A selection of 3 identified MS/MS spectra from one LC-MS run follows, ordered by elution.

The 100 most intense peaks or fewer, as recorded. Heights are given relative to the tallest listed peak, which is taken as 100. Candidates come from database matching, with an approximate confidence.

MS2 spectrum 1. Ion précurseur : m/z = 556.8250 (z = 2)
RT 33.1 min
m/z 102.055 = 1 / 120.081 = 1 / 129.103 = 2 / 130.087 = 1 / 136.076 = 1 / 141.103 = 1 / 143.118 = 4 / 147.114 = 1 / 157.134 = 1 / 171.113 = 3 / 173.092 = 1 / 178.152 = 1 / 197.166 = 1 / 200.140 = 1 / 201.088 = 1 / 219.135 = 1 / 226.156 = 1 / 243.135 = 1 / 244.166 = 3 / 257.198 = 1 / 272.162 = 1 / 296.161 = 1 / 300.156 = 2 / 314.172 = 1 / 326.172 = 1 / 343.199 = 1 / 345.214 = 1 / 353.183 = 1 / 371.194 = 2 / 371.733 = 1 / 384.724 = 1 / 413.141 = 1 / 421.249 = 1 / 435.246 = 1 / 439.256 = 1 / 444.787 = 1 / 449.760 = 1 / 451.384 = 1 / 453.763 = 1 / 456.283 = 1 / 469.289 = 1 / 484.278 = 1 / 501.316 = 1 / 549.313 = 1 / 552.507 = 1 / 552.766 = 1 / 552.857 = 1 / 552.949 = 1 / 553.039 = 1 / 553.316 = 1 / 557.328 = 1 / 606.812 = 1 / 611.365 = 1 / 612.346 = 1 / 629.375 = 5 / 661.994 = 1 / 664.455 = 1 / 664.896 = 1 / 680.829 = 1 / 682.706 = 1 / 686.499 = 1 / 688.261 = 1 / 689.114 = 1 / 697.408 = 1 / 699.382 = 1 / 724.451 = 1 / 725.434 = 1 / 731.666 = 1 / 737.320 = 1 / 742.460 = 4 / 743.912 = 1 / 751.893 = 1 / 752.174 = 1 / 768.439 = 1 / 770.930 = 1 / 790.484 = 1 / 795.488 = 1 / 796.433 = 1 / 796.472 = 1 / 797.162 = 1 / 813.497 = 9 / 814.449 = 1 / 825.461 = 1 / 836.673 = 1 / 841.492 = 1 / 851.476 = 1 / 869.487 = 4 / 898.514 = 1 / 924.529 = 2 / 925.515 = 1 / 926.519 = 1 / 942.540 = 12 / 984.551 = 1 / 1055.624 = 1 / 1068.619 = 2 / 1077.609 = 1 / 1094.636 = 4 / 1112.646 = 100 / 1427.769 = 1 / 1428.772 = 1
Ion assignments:
- y_1, 147.114
- y_2, 244.166
- y_3, 345.214
- y_4, 501.316
- y_5, 629.375
- y_6, 742.460
- y_6^2, 371.733
- y_7, 813.497
- y_8, 942.540
- y_9, 1055.624
- b_2, 171.113
- b_3, 300.156
- b_4, 371.194
- b_5, 484.278
- b_7, 768.439
- b_7^2, 384.724
- b_8, 869.487
- b_8^2, 435.246
- y_1-18, 129.103
- y_1-17, 130.087
- y_2-18, 226.156
- y_5-18, 611.365
- y_6-18, 724.451
- y_6-17, 725.434
- y_7-18, 795.488
- y_7-17, 796.472
- y_8-18, 924.529
- y_8-17, 925.515
- b_4-18, 353.183
- b_8-18, 851.476
- a_2, 143.118
- a_3, 272.162
- a_4, 343.199
- a_5, 456.283
- a_8, 841.492
- p, 1112.646
- internal LEA-18, 296.161
- internal LEA, 314.172
- internal AIQR, 469.289
- immonium E, 102.055
- y_8-17 isotope, 926.519
Putative peptide: GLEAIQRTPK
Match probability: 99%
Elemental formula: C48H85N15O15 | Monoisotopic mass: 1111.6350 Da | Precursor error: +0.4 ppm | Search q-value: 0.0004 | Taxon: Homo sapiens | Precursor neutral mass: 1111.635 Da

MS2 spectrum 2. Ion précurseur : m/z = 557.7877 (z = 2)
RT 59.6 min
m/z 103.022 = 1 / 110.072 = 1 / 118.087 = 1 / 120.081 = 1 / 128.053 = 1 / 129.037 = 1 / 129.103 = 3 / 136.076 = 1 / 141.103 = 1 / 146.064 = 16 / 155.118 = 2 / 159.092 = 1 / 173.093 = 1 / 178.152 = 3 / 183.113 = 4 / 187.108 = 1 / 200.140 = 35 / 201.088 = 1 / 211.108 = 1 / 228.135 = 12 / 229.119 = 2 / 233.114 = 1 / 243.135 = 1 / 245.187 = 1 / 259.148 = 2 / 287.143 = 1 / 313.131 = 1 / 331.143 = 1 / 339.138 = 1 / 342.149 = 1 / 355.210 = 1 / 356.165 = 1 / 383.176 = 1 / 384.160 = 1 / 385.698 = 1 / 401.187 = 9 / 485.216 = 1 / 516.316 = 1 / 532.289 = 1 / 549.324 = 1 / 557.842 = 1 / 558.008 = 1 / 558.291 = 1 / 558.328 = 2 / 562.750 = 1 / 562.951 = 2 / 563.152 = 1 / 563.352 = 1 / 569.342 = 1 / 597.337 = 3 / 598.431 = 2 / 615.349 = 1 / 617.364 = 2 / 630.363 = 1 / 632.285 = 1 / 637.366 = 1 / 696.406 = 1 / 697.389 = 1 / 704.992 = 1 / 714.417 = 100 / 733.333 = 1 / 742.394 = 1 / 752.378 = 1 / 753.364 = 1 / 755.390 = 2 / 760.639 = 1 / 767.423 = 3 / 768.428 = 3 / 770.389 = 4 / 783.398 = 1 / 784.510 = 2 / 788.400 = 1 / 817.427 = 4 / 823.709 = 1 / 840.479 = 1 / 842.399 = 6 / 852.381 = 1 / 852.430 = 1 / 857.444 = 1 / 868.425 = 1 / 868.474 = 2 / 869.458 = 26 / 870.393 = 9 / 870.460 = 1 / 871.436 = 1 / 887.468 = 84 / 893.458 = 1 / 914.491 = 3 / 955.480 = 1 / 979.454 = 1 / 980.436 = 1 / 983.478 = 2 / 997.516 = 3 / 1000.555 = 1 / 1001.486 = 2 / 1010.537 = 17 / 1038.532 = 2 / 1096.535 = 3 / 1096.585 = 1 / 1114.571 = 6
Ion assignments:
- y_2, 245.187
- y_5, 630.363
- y_6, 767.423
- y_7, 914.491
- b_2, 201.088
- b_4, 485.216
- b_5, 632.285
- b_6, 733.333
- b_7, 870.393
- b_8, 983.478
- b_7-18, 852.381
- a_2, 173.093
- a_7, 842.399
- a_8, 955.480
- p, 1114.571
- immonium H, 110.072
- immonium F, 120.081
Putative peptide: AEFHFTHLI
Match probability: 90%
Elemental formula: C54H75N13O13 | Monoisotopic mass: 1113.5607 Da | Precursor error: +0.1 ppm | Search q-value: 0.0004 | Precursor neutral mass: 1113.561 Da

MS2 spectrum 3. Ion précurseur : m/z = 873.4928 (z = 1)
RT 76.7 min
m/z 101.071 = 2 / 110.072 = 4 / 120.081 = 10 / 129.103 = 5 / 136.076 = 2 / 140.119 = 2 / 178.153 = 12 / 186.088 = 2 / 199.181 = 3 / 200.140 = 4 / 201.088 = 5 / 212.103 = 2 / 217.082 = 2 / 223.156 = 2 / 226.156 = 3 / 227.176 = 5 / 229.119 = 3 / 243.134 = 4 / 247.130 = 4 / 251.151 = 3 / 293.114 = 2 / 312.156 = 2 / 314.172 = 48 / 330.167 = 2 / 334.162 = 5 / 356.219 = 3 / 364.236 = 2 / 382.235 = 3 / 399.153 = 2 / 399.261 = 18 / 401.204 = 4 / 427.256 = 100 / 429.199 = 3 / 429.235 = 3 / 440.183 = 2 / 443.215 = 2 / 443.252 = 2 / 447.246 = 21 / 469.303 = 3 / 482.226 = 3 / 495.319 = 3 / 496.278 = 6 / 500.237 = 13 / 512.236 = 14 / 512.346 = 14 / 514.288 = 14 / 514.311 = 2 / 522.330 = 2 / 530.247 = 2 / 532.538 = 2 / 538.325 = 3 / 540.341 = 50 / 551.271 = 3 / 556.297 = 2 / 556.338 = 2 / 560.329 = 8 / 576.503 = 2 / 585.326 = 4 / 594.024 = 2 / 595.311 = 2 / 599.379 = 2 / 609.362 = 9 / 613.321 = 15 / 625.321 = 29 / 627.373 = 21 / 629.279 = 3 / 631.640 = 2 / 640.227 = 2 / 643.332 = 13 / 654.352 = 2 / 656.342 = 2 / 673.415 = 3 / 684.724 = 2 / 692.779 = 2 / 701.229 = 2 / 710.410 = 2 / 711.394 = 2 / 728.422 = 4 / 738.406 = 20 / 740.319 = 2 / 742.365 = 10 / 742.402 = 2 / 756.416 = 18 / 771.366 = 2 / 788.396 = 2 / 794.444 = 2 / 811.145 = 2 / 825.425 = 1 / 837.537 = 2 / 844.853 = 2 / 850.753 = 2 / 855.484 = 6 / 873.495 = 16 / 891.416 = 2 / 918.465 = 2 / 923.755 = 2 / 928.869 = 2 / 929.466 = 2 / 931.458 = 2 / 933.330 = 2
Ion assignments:
- y_2, 247.130
- y_3, 334.162
- y_4, 447.246
- y_5, 560.329
- y_6, 673.415
- b_2, 201.088
- b_3, 314.172
- b_4, 427.256
- b_5, 540.341
- b_6, 627.373
- b_7, 756.416
- y_2-18, 229.119
- y_4-18, 429.235
- b_5-18, 522.330
- b_6-18, 609.362
- b_7-18, 738.406
- a_4, 399.261
- a_5, 512.346
- a_6, 599.379
- a_7, 728.422
- p-18, 855.484
- p, 873.495
- internal LI-28, 199.181
- internal SE, 217.082
- internal LI, 227.176
- internal EL, 243.134
- internal ISE-18, 312.156
- internal ISE, 330.167
- internal ELI, 356.219
- internal IISE, 443.252
- internal ELII, 469.303
Putative peptide: AELIISEV
Match probability: 99%
Elemental formula: C39H68N8O14 | Monoisotopic mass: 872.4855 Da | Precursor error: +0.0 ppm | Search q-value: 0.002 | Taxon: Homo sapiens | Precursor neutral mass: 872.486 Da

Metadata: Sample source (organism): Homo sapiens. Experimental condition: strain: ECN90 beta-cell line; material: pancreatic beta cells; treatment: interferon-alpha; fraction: even HPLC fractions pool. No protease was used to prepare these peptides. Run on Q Exactive HF.